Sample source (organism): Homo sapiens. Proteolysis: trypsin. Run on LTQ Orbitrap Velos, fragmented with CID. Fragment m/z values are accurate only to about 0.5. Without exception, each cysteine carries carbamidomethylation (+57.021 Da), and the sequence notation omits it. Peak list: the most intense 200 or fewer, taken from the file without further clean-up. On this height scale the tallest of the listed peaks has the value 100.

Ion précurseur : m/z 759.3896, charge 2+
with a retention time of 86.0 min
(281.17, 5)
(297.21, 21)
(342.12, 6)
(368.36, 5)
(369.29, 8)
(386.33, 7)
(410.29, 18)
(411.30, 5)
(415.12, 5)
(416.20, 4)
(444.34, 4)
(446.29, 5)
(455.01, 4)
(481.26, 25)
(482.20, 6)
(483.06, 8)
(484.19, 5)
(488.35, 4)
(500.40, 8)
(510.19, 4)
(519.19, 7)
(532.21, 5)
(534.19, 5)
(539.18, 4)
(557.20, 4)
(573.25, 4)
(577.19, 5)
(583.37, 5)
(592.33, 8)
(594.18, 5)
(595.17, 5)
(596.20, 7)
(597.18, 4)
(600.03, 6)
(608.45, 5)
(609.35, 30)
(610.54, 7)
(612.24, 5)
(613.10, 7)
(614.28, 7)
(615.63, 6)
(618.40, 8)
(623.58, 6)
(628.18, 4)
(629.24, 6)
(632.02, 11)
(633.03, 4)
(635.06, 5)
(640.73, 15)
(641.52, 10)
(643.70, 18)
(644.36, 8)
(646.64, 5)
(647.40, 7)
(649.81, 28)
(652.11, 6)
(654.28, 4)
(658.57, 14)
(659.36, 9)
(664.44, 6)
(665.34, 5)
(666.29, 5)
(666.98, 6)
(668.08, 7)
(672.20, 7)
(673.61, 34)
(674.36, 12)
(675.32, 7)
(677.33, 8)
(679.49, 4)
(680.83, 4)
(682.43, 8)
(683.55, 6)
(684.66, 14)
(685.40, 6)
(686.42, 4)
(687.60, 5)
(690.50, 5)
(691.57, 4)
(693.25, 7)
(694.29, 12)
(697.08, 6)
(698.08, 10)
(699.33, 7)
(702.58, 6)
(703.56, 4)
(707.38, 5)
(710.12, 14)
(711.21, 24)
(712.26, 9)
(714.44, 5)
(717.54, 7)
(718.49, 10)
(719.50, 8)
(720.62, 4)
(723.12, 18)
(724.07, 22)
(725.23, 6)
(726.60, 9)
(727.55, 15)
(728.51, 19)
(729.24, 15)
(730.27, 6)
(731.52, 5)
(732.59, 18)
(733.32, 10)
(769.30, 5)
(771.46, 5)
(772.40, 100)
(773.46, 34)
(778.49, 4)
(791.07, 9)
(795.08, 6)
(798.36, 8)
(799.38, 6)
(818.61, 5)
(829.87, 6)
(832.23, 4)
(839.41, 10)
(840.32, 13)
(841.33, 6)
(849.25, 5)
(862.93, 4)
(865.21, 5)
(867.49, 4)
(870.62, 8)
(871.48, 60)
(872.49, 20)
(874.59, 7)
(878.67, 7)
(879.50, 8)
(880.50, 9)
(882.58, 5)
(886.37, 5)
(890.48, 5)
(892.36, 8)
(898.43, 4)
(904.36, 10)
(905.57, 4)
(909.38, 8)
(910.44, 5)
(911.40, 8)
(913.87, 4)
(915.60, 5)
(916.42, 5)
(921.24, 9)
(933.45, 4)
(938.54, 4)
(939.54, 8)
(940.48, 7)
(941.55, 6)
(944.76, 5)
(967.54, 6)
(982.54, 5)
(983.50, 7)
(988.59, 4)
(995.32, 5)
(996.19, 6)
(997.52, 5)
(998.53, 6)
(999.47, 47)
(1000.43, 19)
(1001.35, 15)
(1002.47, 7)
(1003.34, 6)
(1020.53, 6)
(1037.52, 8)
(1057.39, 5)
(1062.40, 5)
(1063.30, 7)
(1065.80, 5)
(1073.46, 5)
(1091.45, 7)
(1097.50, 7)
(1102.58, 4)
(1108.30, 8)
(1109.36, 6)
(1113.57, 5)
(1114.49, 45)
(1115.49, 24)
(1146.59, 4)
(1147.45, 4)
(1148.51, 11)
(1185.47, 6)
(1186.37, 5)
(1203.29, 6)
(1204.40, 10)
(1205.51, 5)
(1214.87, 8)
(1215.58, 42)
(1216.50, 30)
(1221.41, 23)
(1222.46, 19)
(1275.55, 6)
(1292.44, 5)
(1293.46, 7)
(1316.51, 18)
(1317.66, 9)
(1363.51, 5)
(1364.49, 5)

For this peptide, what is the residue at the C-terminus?
K, that is, lysine.

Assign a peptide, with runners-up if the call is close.
NSTTDQVYQAIAAK(+8.01)
Certainty: secure, 99%

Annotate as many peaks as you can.
m/z 297.21: y3+
m/z 410.29: y4+
m/z 481.26: y5+
m/z 609.35: y6+
m/z 772.40: y7+
m/z 871.48: y8+
m/z 999.47: y9+
m/z 1114.49: y10+
m/z 1215.58: y11+
m/z 1316.51: y12+
m/z 519.19: b5+
m/z 909.38: b8+
m/z 1037.52: b9+
m/z 1108.30: b10+
m/z 1221.41: b11+
m/z 1363.51: b13+
m/z 592.33: y6-NH3+
m/z 629.24: b6-H2O+
m/z 729.24: b7-NH3+
m/z 892.36: b8-NH3+
m/z 1091.45: b10-NH3+
m/z 1204.40: b11-NH3+
m/z 1275.55: b12-NH3+
m/z 411.30: y4+ isotope
m/z 482.20: y5+ isotope
m/z 610.54: y6+ isotope
m/z 730.27: b7-NH3+ isotope
m/z 773.46: y7+ isotope
m/z 872.49: y8+ isotope
m/z 910.44: b8+ isotope
m/z 1000.43: y9+ isotope
m/z 1109.36: b10+ isotope
m/z 1115.49: y10+ isotope
m/z 1205.51: b11-NH3+ isotope
m/z 1216.50: y11+ isotope
m/z 1222.46: b11+ isotope
m/z 1317.66: y12+ isotope
m/z 1364.49: b13+ isotope